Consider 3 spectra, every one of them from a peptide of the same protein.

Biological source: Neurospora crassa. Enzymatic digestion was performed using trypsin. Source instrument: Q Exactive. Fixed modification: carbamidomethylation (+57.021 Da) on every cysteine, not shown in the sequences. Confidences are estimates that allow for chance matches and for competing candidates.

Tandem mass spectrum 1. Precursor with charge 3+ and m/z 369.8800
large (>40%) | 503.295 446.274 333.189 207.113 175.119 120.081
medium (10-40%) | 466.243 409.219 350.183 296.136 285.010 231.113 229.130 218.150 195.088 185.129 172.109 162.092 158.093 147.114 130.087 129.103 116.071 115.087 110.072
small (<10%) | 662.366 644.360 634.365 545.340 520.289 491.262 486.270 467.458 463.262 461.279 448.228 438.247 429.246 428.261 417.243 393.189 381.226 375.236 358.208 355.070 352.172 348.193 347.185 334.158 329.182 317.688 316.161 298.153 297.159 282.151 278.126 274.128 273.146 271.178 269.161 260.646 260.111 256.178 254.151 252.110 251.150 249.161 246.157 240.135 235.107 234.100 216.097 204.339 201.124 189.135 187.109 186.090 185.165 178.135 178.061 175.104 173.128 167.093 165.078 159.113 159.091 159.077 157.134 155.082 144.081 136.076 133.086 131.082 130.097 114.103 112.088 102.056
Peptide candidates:
1) GTHLGPVISAR (0.99)
Peak assignments: y1+ at 175.119; y2+ at 246.157; y3+ at 333.189; y4+ at 446.274; y5+ at 545.340; b2+ at 159.077; b3+ at 296.136; b4+ at 409.219; b5+ at 466.243; b6++ at 282.151; b7+ at 662.366; y1-NH3+ at 158.093; y2-NH3+ at 229.130; y3-NH3+ at 316.161; y4-H2O+ at 428.261; y4-NH3+ at 429.246; b3-H2O+ at 278.126; b5-H2O+ at 448.228; b6-H2O++ at 273.146; b7-H2O+ at 644.360; a2+ at 131.082; a4+ at 381.226; a5+ at 438.247; a7+ at 634.365; internal-GPV at 254.151; immonium H at 110.072; immonium R-NH3 at 112.088

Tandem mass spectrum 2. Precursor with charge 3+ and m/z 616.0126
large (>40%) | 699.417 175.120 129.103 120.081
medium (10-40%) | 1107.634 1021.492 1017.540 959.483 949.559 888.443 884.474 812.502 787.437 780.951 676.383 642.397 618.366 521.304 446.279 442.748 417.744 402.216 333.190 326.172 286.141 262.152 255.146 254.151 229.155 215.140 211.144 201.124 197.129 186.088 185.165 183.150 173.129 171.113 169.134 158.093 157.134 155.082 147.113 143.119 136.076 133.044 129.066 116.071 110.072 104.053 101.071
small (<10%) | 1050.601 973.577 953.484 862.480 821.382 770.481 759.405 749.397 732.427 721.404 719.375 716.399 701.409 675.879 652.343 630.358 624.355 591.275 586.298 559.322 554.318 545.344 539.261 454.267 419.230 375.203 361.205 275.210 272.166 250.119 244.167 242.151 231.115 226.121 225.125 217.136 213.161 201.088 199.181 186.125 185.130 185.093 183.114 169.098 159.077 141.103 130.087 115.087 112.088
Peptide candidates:
1) LGDPLDKGTHLGPVISAR (0.99)
Peak assignments: y1+ at 175.120; y3+ at 333.190; y4+ at 446.279; y5+ at 545.344; y6+ at 642.397; y7+ at 699.417; y8+ at 812.502; y9+ at 949.559; y10+ at 1050.601; y11+ at 1107.634; y11++ at 554.318; y12++ at 618.366; y13++ at 675.879; y14++ at 732.427; y15++ at 780.951; b2+ at 171.113; b3+ at 286.141; y1-NH3+ at 158.093; a2+ at 143.119; internal-GPV at 254.151; internal-DPL at 326.172; internal-PLDK at 454.267; immonium H at 110.072; immonium R-NH3 at 112.088; y13++ M+1 at 676.383

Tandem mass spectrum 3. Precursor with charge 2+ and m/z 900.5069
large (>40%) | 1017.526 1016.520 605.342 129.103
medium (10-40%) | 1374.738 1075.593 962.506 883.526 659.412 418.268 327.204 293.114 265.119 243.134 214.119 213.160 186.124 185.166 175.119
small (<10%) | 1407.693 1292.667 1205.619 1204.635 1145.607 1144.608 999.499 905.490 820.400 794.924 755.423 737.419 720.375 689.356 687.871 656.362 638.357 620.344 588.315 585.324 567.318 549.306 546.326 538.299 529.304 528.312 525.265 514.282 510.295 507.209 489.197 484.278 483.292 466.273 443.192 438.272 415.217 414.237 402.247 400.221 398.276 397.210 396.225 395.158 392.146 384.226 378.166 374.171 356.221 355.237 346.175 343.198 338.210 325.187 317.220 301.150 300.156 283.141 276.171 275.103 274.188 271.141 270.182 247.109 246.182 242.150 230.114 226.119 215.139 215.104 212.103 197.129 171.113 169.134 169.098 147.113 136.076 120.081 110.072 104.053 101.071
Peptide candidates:
1) IVNVGLELGGKDPAYVR (0.99)
Peak assignments: y1+ at 175.119; y2+ at 274.188; y5+ at 605.342; y6+ at 720.375; y8+ at 905.490; y9+ at 962.506; y10+ at 1075.593; y10++ at 538.299; y11+ at 1204.635; y13+ at 1374.738; y13++ at 687.871; b2+ at 213.160; b3+ at 327.204; b5+ at 483.292; y5-NH3+ at 588.315; b5-NH3+ at 466.273; b13-NH3++ at 638.357; a2+ at 185.166; internal-VGL at 270.182; internal-NVG at 271.141; internal-GLE at 300.156; internal-GKD at 301.150; internal-LEL-H2O at 338.210; internal-LEL at 356.221; internal-NVGL at 384.226; immonium Y at 136.076

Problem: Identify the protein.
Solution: aldehyde dehydrogenase (NAD(+)) (NCU08669, Q7S8W6).

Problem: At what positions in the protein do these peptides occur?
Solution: IVNVGLELGGKDPAYVR (227-243), LGDPLDKGTHLGPVISAR (296-313), GTHLGPVISAR (303-313).

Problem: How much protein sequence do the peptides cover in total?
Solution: 7% of the sequence (35 out of 467 residues).